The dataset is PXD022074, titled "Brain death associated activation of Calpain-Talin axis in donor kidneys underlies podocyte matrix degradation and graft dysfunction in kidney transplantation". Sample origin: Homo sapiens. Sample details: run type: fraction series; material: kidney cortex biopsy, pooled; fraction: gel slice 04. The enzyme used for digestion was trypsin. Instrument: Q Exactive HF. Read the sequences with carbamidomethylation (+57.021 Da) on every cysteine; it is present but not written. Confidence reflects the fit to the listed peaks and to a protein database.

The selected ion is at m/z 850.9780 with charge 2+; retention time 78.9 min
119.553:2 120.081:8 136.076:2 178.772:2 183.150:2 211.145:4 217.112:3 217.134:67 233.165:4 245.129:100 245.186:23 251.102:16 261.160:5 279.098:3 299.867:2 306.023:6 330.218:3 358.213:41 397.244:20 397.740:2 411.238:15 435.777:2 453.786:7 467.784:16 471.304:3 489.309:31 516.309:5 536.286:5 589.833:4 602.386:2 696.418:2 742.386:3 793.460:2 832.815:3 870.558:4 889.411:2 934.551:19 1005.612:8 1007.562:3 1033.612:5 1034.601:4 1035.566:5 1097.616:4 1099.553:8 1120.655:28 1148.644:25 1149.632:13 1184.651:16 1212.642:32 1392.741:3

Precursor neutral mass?
The neutral mass is 1699.941 Da, from (m/z − 1.00728) × 2.

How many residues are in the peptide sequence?
Number of residues: 14.

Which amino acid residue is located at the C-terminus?
L/I, leucine or isoleucine.

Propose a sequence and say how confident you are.
DYPPLRM(ox)PIIPFLL (confidence 99%)

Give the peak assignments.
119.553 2 ?
120.081 8 immonium F
136.076 2 immonium Y
178.772 2 ?
183.150 2 ?
211.145 4 ?
217.112 3 ?
217.134 67 ?
233.165 4 ?
245.129 100 ?
245.186 23 y2
251.102 16 a2
261.160 5 ?
279.098 3 b2
299.867 2 ?
306.023 6 ?
330.218 3 ?
358.213 41 internal-IPF
397.244 20 ?
397.740 2 ?
411.238 15 ?
435.777 2 ?
453.786 7 ?
467.784 16 ?
471.304 3 ?
489.309 31 y4
516.309 5 ?
536.286 5 ?
589.833 4 ?
602.386 2 y5
696.418 2 ?
742.386 3 b6
793.460 2 y13++
832.815 3 ?
870.558 4 ?
889.411 2 b7
934.551 19 ?
1005.612 8 ?
1007.562 3 ?
1033.612 5 ?
1034.601 4 ?
1035.566 5 b9-CH4SO
1097.616 4 ?
1099.553 8 b9
1120.655 28 ?
1148.644 25 b10-CH4SO
1149.632 13 ?
1184.651 16 a10
1212.642 32 b10
1392.741 3 ?